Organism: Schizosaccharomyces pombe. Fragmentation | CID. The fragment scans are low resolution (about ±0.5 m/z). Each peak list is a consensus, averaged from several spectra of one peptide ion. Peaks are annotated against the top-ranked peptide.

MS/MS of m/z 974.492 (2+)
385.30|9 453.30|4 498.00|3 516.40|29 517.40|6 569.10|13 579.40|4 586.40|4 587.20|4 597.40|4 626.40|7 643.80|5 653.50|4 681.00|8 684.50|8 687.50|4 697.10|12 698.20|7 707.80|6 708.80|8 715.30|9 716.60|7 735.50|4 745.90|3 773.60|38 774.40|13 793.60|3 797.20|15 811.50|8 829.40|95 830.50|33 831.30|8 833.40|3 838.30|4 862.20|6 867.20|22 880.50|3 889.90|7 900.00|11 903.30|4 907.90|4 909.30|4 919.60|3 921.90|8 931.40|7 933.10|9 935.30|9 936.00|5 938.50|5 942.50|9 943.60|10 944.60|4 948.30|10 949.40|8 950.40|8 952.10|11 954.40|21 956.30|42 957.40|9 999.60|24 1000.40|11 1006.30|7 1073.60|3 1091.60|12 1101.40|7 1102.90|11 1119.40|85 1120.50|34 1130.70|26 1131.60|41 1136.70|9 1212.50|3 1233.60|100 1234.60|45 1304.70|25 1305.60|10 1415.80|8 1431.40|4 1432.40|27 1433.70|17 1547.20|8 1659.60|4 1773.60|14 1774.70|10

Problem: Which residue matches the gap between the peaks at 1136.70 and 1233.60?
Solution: Gap of 96.90 observed, consistent with residue mass 97.05 for proline (P).

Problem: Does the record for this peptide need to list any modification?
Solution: Modifications to report: none.

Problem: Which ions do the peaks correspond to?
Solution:
y3-H2O or b4-H2O: 385.30
y4: 516.40
y4 isotope: 517.40
y10++: 569.10
b6-H2O: 626.40
b7-H2O: 697.10
b7: 715.30
y14++ or b15++: 773.60
y7-H2O: 811.50
y7: 829.40
y7 isotope: 830.50
b9-H2O: 931.40
y8: 942.50
y9: 999.60
y9 isotope: 1000.40
b10: 1006.30
a11: 1091.60
b11-H2O: 1101.40
b11: 1119.40
b11 isotope: 1120.50
y10: 1136.70
y11: 1233.60
y11 isotope: 1234.60
y12: 1304.70
y12 isotope: 1305.60
b14 or y13: 1432.40
b17: 1773.60
b17 isotope: 1774.70

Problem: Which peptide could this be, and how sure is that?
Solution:
1. GTEDIQAPHGIPTDLLDR - almost certain

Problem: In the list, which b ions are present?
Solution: b7, b10, b11 and b17.